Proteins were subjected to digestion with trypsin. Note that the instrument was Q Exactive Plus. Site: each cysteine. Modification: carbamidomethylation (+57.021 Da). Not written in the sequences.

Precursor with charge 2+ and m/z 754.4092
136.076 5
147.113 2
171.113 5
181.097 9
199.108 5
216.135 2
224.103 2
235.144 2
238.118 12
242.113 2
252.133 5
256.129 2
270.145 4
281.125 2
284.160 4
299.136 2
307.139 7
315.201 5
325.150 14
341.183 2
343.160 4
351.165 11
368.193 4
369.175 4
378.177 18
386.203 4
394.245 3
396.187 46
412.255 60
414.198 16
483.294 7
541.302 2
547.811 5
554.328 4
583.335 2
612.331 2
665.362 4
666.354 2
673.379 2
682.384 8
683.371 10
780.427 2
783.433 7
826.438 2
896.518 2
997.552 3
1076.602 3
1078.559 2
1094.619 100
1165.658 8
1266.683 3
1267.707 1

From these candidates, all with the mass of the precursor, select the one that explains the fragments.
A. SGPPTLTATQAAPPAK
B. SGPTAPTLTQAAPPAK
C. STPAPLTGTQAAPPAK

SGPTAPTLTQAAPPAK, option B. b and y ions matched: 10 for A, 18 for B and 8 for C.

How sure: 99%
Ion assignments: 1094.619 is y11; 412.255 is y4; 396.187 is b5-H2O; 414.198 is b5; 325.150 is b4-H2O; 238.118 is internal-GPT-H2O; 181.097 is internal-PT-H2O; 682.384 is y7; 1165.658 is y12; 783.433 is y8; 483.294 is y5; 547.811 is y11 2+; 199.108 is internal-PT; 252.133 is internal-PTA-H2O; 315.201 is y3; 171.113 is internal-PT-CO; 343.160 is b4; 665.362 is y7-NH3; 368.193 is internal-QAAP; 386.203 is a5; 270.145 is internal-PTA; 554.328 is y6; 997.552 is y10; 1076.602 is y11-H2O; 394.245 is y4-H2O; 1266.683 is y13; 256.129 is internal-GPT; 896.518 is y9; 612.331 is internal-PTLTQA; 242.113 is b3; 1078.559 is b12-H2O; 583.335 is y12 2+; 826.438 is b9; 224.103 is b3-H2O; 673.379 is y14-H2O 2+; 147.113 is y1